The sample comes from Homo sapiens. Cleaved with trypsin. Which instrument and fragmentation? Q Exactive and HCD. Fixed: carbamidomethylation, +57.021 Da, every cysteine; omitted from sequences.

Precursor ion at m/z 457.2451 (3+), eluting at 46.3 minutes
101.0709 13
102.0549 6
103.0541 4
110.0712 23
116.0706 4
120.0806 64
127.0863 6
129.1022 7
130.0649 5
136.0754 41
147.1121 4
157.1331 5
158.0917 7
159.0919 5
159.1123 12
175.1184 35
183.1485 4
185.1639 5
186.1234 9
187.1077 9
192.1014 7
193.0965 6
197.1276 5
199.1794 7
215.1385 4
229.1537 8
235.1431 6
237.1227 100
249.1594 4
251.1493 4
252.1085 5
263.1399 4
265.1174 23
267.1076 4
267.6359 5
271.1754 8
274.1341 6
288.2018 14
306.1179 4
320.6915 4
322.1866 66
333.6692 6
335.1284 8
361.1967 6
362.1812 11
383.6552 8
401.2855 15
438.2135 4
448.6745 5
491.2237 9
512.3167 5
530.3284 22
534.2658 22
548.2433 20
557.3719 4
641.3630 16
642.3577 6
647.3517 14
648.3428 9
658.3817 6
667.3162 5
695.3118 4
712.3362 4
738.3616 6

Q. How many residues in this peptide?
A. It contains 11 residues.

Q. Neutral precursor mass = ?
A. 1368.713 Da, from (m/z − 1.00728) × 3.

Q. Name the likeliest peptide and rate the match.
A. QIHEGFQELLR
Confidence: 0.99

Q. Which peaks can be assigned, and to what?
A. 101.0709 a1, 102.0549 E immonium, 110.0712 H immonium, 120.0806 F immonium, 158.0917 y1-NH3, 175.1184 y1, 271.1754 y2-NH3, 274.1341 b5-H2O(2+), 288.2018 y2, 320.6915 y5-H2O(2+), 361.1967 b3-H2O, 362.1812 b3-NH3, 401.2855 y3, 491.2237 b4-NH3, 512.3167 y4-H2O, 530.3284 y4, 548.2433 b5-NH3, 641.3630 y5-NH3, 658.3817 y5, 695.3118 b6-NH3, 712.3362 b6

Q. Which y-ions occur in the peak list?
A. y1, y2, y3, y4 and y5.